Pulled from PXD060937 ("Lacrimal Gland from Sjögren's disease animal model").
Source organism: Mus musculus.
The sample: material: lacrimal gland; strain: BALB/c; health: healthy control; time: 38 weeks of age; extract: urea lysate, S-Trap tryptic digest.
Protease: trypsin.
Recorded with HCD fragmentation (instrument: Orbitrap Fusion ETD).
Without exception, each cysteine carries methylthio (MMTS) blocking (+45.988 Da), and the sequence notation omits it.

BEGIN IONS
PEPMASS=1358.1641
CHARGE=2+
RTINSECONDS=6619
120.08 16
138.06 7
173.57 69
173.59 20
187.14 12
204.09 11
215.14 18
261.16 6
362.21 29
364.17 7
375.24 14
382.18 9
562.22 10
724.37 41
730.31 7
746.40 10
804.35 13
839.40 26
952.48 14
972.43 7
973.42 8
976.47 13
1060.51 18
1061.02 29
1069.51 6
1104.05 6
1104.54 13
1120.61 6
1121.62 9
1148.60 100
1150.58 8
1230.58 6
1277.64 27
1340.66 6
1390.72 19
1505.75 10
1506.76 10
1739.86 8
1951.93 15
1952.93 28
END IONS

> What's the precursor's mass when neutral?
The calculation (m/z − 1.00728) × 2 returns 2714.314 Da.

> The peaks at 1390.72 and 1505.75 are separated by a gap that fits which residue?
The gap is 115.03, which matches aspartate (D), residue mass 115.03.

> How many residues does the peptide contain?
Length: 24 residues.

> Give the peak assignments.
375.24 y3+ | 724.37 y6+ | 839.40 y7+ | 952.48 y8+ | 1148.60 y10+ | 1277.64 y11+ | 1390.72 y12+ | 1505.75 y13+ | 1739.86 y15+ | 1951.93 y17+ | 1060.51 y19++ | 1104.05 y20++ | 215.14 b2+ | 362.21 b3+ | 976.47 b9+ | 746.40 b7-H2O+ | 187.14 a2+ | 261.16 internal-LF | 364.17 internal-FFS-H2O | 382.18 internal-FFS | 562.22 internal-PDSFD | 120.08 immonium F | 1061.02 y19++ isotope | 1104.54 y20++ isotope | 1506.76 y13+ isotope | 1952.93 y17+ isotope

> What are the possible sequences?
TLFFSPAPDSFDLEPVLDSFDLSR 99%

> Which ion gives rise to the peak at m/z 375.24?
The peak at m/z 375.24 is assigned to y3+, which represents the last 3 residues (LSR), charge 1+.

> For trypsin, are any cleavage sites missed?
None.

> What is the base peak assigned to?
m/z: 1148.60 | Ion: y10+ | Description: the last 10 residues (PVLDSFDLSR), charge 1+

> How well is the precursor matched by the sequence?
The expected m/z is 1358.1631, making the error +0.8 ppm.